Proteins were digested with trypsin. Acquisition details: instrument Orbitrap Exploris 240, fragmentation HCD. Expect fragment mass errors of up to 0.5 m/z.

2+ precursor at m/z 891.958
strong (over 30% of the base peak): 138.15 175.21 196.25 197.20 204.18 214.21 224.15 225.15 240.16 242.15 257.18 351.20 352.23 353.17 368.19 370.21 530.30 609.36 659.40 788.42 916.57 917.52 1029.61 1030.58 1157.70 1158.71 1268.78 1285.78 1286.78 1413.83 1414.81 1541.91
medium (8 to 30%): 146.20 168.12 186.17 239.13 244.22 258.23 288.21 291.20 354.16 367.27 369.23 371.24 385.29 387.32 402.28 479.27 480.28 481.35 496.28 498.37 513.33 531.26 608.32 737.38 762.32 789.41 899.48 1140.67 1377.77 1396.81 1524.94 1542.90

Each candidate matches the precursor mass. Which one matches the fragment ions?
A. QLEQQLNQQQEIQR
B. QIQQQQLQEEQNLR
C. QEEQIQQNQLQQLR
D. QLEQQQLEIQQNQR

QIQQQQLQEEQNLR, option B. Matched fragment ions of the b and y series: 4 for A, 15 for B, 7 for C and 4 for D.

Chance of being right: 0.99
Ions assigned: y1 at 175.21, a2 at 214.21, b2-H2O at 224.15, b2 at 242.15, y2 at 288.21, b3-H2O at 352.23, b3-NH3 at 353.17, b3-NH3 isotope at 354.16, b3 at 370.21, y3-NH3 at 385.29, y3 at 402.28, b4-H2O at 480.28, b4-NH3 at 481.35, b4 at 498.37, y4-NH3 at 513.33, y4 at 530.30, y4 isotope at 531.26, b5-H2O at 608.32, b5-NH3 at 609.36, y5 at 659.40, b6-NH3 at 737.38, y6 at 788.42, y6 isotope at 789.41, y7-NH3 at 899.48, y7 at 916.57, y7 isotope at 917.52, y8 at 1029.61, y8 isotope at 1030.58, y9-NH3 at 1140.67, y9 at 1157.70, y9 isotope at 1158.71, y10 at 1285.78, y10 isotope at 1286.78, y11-NH3 at 1396.81, y11 at 1413.83, y11 isotope at 1414.81, y12-NH3 at 1524.94, y12 at 1541.91, y12 isotope at 1542.90